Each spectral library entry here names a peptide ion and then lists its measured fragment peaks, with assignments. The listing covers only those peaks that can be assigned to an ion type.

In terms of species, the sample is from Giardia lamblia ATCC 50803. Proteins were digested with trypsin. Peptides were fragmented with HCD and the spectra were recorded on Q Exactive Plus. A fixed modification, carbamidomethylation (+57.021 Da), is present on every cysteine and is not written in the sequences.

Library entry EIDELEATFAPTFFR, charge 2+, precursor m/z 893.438
175.120 [147] [y1]
201.124 [142] [internal ID-CO]
215.139 [378] [a2]
225.124 [139] [b2-H2O]
229.118 [148] [internal ID]
243.134 [315] [b2]
245.077 [590] [internal DE]
330.167 [41] [a3]
340.149 [327] [b3-H2O]
354.168 [129] [internal ELE-H2O]
358.161 [460] [b3]
372.179 [61] [internal ELE]
443.214 [47] [internal ELEA]
459.210 [44] [a4]
469.192 [285] [b4-H2O]
487.204 [421] [b4]
582.273 [73] [b5-H2O]
600.291 [48] [b5]
650.331 [44] [y11^2]
667.358 [746] [y5]
738.394 [490] [y6]
885.462 [523] [y7]
986.505 [756] [y8]
1057.547 [999] [y9]
1168.563 [58] [y10-H2O]
1186.586 [839] [y10]
1299.671 [286] [y11]
1428.730 [52] [y12]
1543.734 [193] [y13]
Confidence: 0.99

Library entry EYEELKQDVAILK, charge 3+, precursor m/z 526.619
129.102 [999] [y1-H2O]
130.086 [248] [y1-NH3]
136.076 [603] [Imm-Y]
147.113 [452] [y1]
157.134 [115] [internal AI-CO]
185.128 [100] [internal AI]
187.144 [127] [y3^2]
241.081 [175] [internal EE-H2O]
242.186 [168] [y2-H2O]
259.092 [237] [internal EE]
260.197 [444] [y2]
265.119 [342] [a2]
275.102 [256] [b2-H2O]
286.139 [74] [internal DVA]
293.113 [63] [b2]
372.186 [99] [internal KQD]
373.281 [133] [y3]
384.737 [63] [y7-H2O^2]
404.146 [171] [b3-H2O]
444.318 [404] [y4]
449.276 [64] [y8-NH3^2]
457.786 [245] [y8^2]
514.330 [165] [y9^2]
533.188 [133] [b4-H2O]
543.385 [132] [y5]
569.846 [155] [y10-H2O^2]
578.852 [67] [y10^2]
634.370 [144] [y11-H2O^2]
643.375 [139] [y11^2]
658.414 [169] [y6]
769.453 [129] [y7-NH3]
786.472 [222] [y7]
1017.452 [148] [b8-H2O]
Confidence: 0.99

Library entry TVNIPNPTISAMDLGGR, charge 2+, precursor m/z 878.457
171.113 [12] [internal LG]
173.128 [128] [a2]
175.119 [26] [y1]
183.113 [28] [b2-H2O]
184.107 [19] [internal PN-CO]
199.108 [15] [internal PT]
200.139 [210] [internal NI-CO]
201.123 [204] [b2]
212.103 [140] [internal PN]
214.118 [22] [internal VN]
215.139 [13] [internal TI]
228.134 [63] [internal NI]
232.141 [12] [y2]
287.171 [12] [a3]
289.162 [23] [y3]
297.156 [12] [b3-H2O]
315.166 [740] [b3]
400.255 [118] [a4]
402.246 [104] [y4]
410.201 [12] [internal PNPT]
428.251 [102] [b4]
517.275 [19] [y5]
523.287 [11] [internal PNPTI]
559.287 [60] [y11^2]
648.315 [20] [y6]
655.831 [12] [y13-H2O^2]
664.834 [76] [y13^2]
719.351 [29] [y7]
721.377 [20] [y14^2]
806.382 [112] [y8]
919.471 [44] [y9]
1020.520 [28] [y10]
1099.554 [10] [y11-H2O]
1100.560 [11] [y11-H2O iso1]
1117.567 [246] [y11]
1231.610 [57] [y12]
1310.653 [17] [y13-H2O]
1311.646 [24] [y13-NH3]
1328.663 [999] [y13]
1441.743 [22] [y14]
1555.779 [23] [y15]
Confidence: 0.99

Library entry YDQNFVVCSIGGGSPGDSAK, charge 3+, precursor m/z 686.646
147.113 [46] [y1]
201.123 [127] [y2-NH3]
230.059 [39] [internal CS-H2O]
248.070 [46] [internal CS]
260.107 [46] [internal VC]
262.118 [32] [internal NF]
270.108 [65] [internal PGD]
287.645 [49] [y6^2]
305.182 [93] [y3]
361.190 [42] [internal NFV]
505.203 [45] [internal DQNF]
556.275 [44] [y6-H2O]
574.283 [418] [y6]
651.241 [37] [b5-NH3]
661.317 [73] [y7]
668.264 [164] [b5]
718.335 [96] [y8]
750.310 [97] [b6-NH3]
767.335 [234] [b6]
775.357 [235] [y9]
814.370 [71] [y10-H2O]
832.379 [999] [y10]
849.375 [57] [b7-NH3]
866.405 [61] [b7]
945.465 [84] [y11]
1032.494 [93] [y12]
1192.529 [31] [y13]
Confidence: 0.99

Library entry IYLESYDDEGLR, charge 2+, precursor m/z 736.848
102.056 [130] [Imm-E]
136.076 [807] [Imm-Y]
171.113 [66] [internal GL]
175.119 [382] [y1]
189.087 [73] [internal ES-CO]
215.139 [219] [internal LE-CO]
217.081 [77] [internal ES]
243.132 [173] [internal LE]
249.160 [999] [a2]
277.155 [828] [b2]
330.167 [65] [internal LES]
345.224 [140] [y3]
390.238 [77] [b3]
474.267 [146] [y4]
589.295 [125] [y5]
704.320 [162] [y6]
867.385 [181] [y7]
954.417 [572] [y8]
1065.447 [114] [y9-H2O]
1083.459 [458] [y9]
1196.544 [603] [y10]
1359.607 [107] [y11]
Confidence: 0.99